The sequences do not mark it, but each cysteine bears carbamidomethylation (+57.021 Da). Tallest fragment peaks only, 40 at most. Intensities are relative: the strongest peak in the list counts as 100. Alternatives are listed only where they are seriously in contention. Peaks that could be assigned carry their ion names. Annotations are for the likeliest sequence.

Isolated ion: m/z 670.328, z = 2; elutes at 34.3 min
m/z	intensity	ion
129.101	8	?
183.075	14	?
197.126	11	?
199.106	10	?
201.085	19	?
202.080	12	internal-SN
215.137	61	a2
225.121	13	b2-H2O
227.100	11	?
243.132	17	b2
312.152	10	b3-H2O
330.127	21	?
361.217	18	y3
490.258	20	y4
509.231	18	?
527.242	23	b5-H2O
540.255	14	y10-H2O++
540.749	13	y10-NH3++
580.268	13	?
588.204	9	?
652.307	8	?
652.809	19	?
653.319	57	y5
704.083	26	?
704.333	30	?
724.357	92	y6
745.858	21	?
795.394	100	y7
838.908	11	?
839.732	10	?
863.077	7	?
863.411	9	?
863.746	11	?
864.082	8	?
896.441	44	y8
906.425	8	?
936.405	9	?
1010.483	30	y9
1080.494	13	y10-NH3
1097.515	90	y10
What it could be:
- ELSNTAAYQ[Deamidated]SVR | confident, 99%
Formula: C56H90N16O22 | Backbone bonds with an ion: 8 of 11 | Protein match: Sialate O-acetylesterase (SIAE, Q9HAT2) | Position in protein: 142-153 | Organism: Homo sapiens | Residues whose order the peaks leave open: E1-L2, S10-R12

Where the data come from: Biological source: Homo sapiens. Enzyme used for proteolysis: trypsin. Recorded with HCD fragmentation (instrument: Orbitrap Fusion Lumos).